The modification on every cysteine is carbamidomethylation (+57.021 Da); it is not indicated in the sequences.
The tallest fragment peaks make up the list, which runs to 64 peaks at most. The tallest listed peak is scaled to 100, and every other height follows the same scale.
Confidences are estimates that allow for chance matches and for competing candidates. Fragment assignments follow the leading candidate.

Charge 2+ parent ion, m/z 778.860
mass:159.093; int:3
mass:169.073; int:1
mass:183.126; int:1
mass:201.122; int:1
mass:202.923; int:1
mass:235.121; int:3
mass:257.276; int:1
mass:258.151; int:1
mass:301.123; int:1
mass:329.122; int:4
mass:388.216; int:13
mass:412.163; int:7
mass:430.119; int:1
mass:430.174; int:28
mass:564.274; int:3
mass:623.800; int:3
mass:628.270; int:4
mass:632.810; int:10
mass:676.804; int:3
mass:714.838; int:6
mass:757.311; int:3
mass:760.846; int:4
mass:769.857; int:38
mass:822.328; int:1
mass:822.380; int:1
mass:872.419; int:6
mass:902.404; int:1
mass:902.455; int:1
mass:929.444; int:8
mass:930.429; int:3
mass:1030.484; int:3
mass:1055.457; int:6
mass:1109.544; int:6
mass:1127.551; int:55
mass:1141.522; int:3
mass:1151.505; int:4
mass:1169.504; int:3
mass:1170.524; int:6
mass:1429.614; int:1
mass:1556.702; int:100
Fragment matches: {"imm(W)": 159.093, "y4": 388.216, "b3-18": 412.163, "b3": 430.174, "y11^2": 564.274, "y12-18^2": 623.800, "b5": 628.270, "y12^2": 632.810, "precursor-18^2": 769.857, "y8": 872.419, "y9": 929.444, "y10": 1030.484, "b9": 1055.457, "y11-18": 1109.544, "y11": 1127.551, "b10-18": 1151.505, "b10": 1169.504, "precursor": 1556.702}
Proposed peptide: EYHPTGPSWNPSGK
Chance of being right: 0.99
Modifications: none; Elemental formula: C70H97N19O22; Monoisotopic mass: 1555.7056 Da; Intensity explained: 86%; Observed mass: 1555.705 Da

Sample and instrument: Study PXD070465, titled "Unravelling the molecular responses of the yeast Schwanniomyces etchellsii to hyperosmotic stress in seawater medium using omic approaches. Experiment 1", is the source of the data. Recorded for this sample: organism: Schwanniomyces etchellsii; strain: CECT 11406; material: yeast cells. The enzyme used for digestion was trypsin. Instrument = TripleTOF 6600+.